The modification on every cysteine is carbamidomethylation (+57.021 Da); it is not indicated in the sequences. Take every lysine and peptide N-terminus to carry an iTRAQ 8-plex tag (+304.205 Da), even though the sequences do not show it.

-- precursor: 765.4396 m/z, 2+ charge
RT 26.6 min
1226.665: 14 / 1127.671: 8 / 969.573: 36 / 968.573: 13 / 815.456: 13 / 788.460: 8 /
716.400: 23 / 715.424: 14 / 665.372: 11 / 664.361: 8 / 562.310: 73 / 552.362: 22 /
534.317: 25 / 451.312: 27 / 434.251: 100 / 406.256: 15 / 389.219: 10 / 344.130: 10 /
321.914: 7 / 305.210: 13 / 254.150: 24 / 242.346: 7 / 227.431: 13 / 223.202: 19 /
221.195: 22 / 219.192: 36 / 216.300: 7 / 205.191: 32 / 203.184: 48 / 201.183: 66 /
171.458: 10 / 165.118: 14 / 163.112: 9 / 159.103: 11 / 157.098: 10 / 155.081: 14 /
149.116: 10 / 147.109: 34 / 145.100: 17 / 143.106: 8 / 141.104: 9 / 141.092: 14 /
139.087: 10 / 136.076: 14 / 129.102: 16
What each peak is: 451.312 y1; 552.362 y2; 715.424 y3; 968.573 y6; 434.251 b1; 562.310 b2; 716.400 b4; 815.456 b5; 406.256 a1; 534.317 a2; 254.150 internal PGV; 136.076 immonium Y; 305.210 whole tag
First choice: EQPGVYTK
How sure: 99%
Next best: none close
PTMs: only the fixed ones; Formula: C55[13C]14H112N16[15N]2O20; Error: -4.2 ppm; Explained intensity: 41%; Observed mass: 1528.865 Da

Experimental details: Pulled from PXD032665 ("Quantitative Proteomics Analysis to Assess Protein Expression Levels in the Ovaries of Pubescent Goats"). Organism(s): Capra hircus. Recorded for this sample: strain: Anhui white goat; material: ovary; itraq mix: prepubertal and pubertal ovaries. The digestion used trypsin. Acquisition was done on Q Exactive HF.